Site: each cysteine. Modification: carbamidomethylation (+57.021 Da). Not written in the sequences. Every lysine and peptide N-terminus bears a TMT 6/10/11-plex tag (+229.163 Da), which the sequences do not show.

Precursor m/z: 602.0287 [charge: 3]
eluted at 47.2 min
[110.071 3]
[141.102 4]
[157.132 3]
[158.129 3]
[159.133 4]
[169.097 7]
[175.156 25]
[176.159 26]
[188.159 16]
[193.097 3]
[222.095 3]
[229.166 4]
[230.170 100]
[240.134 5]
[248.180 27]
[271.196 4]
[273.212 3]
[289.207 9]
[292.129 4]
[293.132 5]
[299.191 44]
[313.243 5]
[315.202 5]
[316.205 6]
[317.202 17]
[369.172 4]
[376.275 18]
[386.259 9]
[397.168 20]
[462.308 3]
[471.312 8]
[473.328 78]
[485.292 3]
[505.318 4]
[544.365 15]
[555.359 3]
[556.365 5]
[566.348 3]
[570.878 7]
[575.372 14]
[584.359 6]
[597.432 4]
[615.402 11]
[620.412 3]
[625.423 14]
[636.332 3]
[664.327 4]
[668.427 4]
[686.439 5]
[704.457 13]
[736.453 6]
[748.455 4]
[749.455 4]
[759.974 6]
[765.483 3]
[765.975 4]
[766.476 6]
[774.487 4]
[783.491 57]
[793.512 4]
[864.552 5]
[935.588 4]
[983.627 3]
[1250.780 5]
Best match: S(ph)PAVKPAAAPK, near certain
PTMs: phosphorylation on S1; Mass error: +0.8 ppm; Explained intensity: 52%; Bond coverage: 9 of 10; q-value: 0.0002; Protein: Nucleolar and coiled-body phosphoprotein 1 (NOLC1, Q14978); Protein positions: 397-407; Precursor neutral mass: 1803.064 Da; Stretches of unproven order: P2-A3
Fragment assignments:
ion	m/z
intact tag	230.170
int. PAA	240.134
a1	369.172
y1	376.275
b1	397.168
b5-H3PO4++	462.308
y2	473.328
y3	544.365
b4-H3PO4	566.348
y7++	570.878
y4	615.402
y8++	620.412
int. PAVK	625.423
a4	636.332
b4	664.327
y5	686.439
y10++	704.457
y6	783.491
int. PAVKPA	793.512

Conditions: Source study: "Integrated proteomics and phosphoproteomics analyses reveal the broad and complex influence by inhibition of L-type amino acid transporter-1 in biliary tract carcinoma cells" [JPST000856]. Sample organism: Homo sapiens. Recorded for this sample: strain: KKU-213; material: biliary tract cancer cells; extract: IMAC phosphopeptide enrichment. The digesting enzyme was trypsin. Data were collected on Q Exactive.